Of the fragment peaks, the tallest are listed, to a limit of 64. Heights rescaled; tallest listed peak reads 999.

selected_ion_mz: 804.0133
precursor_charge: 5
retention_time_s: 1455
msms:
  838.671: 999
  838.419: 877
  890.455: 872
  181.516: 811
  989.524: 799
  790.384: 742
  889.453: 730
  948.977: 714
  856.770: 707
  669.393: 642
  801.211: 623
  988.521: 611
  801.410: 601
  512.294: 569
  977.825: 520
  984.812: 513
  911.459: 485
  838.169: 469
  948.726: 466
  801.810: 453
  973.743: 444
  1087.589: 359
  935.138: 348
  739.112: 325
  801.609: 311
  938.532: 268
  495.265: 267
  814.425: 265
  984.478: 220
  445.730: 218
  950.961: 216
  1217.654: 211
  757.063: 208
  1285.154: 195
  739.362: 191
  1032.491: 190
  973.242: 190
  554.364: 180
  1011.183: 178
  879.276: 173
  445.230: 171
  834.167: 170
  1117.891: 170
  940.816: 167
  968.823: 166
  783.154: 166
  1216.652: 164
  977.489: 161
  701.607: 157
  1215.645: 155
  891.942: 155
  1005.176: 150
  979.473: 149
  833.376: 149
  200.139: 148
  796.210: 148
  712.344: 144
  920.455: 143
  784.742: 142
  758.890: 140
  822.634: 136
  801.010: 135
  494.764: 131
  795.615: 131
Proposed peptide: KVINVDPTAKPGDNSTRTELETAEYAQVVVYDHVTR
Confidence in the match: 90%
Other contenders: -
Precursor error: +0.4 ppm
Bonds covered: 9 of 35
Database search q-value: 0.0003
Protein: Cilia- and flagella-associated protein 299 (CHLRE_11g482200v5, A0A2K3D8T3)
Observed mass: 4015.030 Da
Matched peaks:
ion	m/z
y(7)^2	445.230
y(8)^2	494.764
y(4)-NH3	495.265
y(4)	512.294
b(5)	554.364
b(6)	669.393
y(6)	790.384
y(7)	889.453
b(9)	938.532
y(8)	988.521
y(9)	1087.589
y(10)	1215.645
y(10)+i	1216.652
y(10)+2i	1217.654

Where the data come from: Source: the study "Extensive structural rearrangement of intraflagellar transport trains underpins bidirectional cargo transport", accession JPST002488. The specimen is from Chlamydomonas reinhardtii. Experimental condition: strain: CC-4422 (dhc1b-3, mt+); genotype: dhc1b-3 temperature-sensitive dynein-2 heavy chain mutant; material: cilia; treatment: 34 °C for 10 hours, in situ DSSO cross-linking; medium: Tris-acetate-phosphate (TAP); extract: DSSO cross-linked peptides, size exclusion chromatography fraction; fraction: SEC B2. Cleavage enzyme: trypsin. Acquisition instrument: Orbitrap Eclipse.